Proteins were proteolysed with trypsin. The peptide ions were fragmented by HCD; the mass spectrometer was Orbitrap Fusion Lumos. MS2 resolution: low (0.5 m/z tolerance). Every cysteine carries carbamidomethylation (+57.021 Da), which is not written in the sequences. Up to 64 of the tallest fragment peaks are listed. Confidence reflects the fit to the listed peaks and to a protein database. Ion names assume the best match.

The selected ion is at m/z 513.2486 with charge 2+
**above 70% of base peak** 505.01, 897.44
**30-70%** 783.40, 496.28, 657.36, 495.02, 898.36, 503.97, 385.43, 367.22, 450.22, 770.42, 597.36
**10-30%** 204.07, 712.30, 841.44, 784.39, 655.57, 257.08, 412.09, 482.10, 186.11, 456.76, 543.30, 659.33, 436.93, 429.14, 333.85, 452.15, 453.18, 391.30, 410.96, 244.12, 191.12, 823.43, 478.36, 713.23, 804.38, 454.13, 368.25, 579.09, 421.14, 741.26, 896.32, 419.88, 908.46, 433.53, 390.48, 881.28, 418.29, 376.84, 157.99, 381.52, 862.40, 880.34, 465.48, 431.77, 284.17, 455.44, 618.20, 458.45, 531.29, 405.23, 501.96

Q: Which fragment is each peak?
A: y2-H2O (186.11), y2 (204.07), y3 (367.22), y3 iso1 (368.25), b4 (429.14), y4 (496.28), parent-H2O++ (503.97), y5 (597.36), b6 (659.33), y6 (712.30), y6 iso1 (713.23), y7 (783.40), y7 iso1 (784.39), b7-H2O (804.38), b8-NH3 (862.40), y8 (897.44), y8 iso1 (898.36)

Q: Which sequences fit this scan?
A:
1. KNADTEYGK: 99%

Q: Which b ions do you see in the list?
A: b4 and b6.

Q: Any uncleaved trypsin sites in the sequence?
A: No cut occurred after K1, so the count is 1.